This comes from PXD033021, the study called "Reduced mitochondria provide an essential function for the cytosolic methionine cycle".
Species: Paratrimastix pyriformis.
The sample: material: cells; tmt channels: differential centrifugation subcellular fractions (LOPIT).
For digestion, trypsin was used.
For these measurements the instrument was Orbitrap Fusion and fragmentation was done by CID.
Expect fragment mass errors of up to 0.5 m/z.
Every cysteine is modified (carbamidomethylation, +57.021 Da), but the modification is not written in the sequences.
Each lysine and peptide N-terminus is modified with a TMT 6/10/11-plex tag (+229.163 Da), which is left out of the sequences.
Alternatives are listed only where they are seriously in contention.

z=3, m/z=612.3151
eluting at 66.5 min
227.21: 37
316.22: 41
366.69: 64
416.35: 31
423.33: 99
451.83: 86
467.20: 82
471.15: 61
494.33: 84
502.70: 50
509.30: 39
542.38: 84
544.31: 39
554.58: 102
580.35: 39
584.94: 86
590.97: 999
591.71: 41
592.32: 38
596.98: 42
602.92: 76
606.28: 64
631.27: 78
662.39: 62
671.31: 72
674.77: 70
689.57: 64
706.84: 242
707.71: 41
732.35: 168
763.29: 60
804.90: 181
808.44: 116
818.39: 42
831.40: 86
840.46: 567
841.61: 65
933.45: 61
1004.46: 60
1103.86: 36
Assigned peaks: 227.21 (y2+ +AH) | 423.33 (y4+ +PV) | 494.33 (y5+ +A) | 631.27 (y6+ +H) | 316.22 (y6++) | 732.35 (y7+ +T) | 366.69 (y7++) | 831.40 (y8+ +V) | 416.35 (y8++) | 451.83 (y9++ +A) | 509.30 (y10++ +D) | 471.15 (b3+ +VAA) | 542.38 (b4+ +A) | 689.57 (b5+ +M[+15.9949]) | 818.39 (b6+ +E) | 933.45 (b7+ +D) | 467.20 (b7++) | 1004.46 (b8+ +A) | 502.70 (b8++) | 602.92 (b10++ +VT) | 706.84 (b12++ +HA) | 804.90 (b14++ +PV) | 840.46 (b15++ +A) | 662.39 (b11-H2O++)
Suggested sequence: VAAAM[+15.9949]EDAVTHAPVAH
Match probability: 0.99
Runners-up: nothing close
Elemental formula: C76[13C]4H128N21[15N]O25S
Error: -0.6 ppm
Explained intensity: 56%
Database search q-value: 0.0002
Taxon: Paratrimastix pyriformis
Neutral mass: 1833.923 Da